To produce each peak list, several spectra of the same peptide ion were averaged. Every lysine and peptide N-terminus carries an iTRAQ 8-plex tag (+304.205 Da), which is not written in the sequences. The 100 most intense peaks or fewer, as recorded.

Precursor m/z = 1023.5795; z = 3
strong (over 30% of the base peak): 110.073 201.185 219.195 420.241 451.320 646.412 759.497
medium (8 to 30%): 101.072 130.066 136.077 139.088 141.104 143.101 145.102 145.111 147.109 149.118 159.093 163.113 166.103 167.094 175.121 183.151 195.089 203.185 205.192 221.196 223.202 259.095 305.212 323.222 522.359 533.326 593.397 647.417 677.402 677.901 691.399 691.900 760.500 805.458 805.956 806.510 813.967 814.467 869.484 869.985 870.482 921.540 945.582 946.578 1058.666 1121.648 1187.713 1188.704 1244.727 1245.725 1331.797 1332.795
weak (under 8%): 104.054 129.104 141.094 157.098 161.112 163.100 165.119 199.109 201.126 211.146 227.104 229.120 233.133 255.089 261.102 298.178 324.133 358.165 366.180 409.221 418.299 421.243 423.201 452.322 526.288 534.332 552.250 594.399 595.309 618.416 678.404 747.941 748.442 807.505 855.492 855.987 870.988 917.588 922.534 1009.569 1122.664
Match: DLLIWLEGHLDQPLSLDNVAAK
How sure: 0.99
Mods: only the fixed ones; Chemical formula: C126[13C]14H226N34[15N]2O40; Monoisotopic mass: 3067.7167 Da; Intensity explained: 67%; Cleavages seen: 18 of 21; Source protein: Right origin-binding protein (rob, P0ACI0); Protein's organism: Escherichia coli
Explained peaks: [(451.320, "y_1"), (522.359, "y_2"), (593.397, "y_3"), (806.510, "y_5"), (921.540, "y_6"), (1121.648, "y_8"), (1331.797, "y_10"), (420.241, "b_1"), (533.326, "b_2"), (646.412, "b_3"), (759.497, "b_4"), (945.582, "b_5"), (1058.666, "b_6"), (1187.713, "b_7"), (1244.727, "b_8"), (691.399, "b_9^2"), (747.941, "b_10^2"), (805.458, "b_11^2"), (869.484, "b_12^2"), (1009.569, "b_15-17^2"), (618.416, "a_3"), (917.588, "a_5"), (167.094, "internal-GH-28"), (183.151, "internal-PL-28"), (195.089, "internal-GH"), (201.126, "internal-LS"), (211.146, "internal-PL"), (229.120, "internal-LD"), (298.178, "internal-PLS"), (324.133, "internal-EGH"), (366.180, "internal-HLD"), (423.201, "internal-GHLD"), (526.288, "internal-PLSLD"), (101.072, "imm(Q)"), (110.073, "imm(H)"), (159.093, "imm(W)"), (305.212, "tag ion"), (421.243, "b_1+i"), (452.322, "y_1+i"), (534.332, "b_2+i"), (594.399, "y_3+i"), (647.417, "b_3+i"), (691.900, "b_9^2+i"), (748.442, "b_10^2+i"), (760.500, "b_4+i"), (805.956, "b_11^2+i"), (807.505, "y_5+i"), (869.985, "b_12^2+i"), (870.482, "b_12^2+2i"), (870.988, "b_12^2+3i"), (922.534, "y_6+i"), (946.578, "b_5+i"), (1122.664, "y_8+i"), (1188.704, "b_7+i"), (1245.725, "b_8+i"), (1332.795, "y_10+i")]

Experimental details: Sampled organism(s): Escherichia coli. Note that fragmentation was by HCD.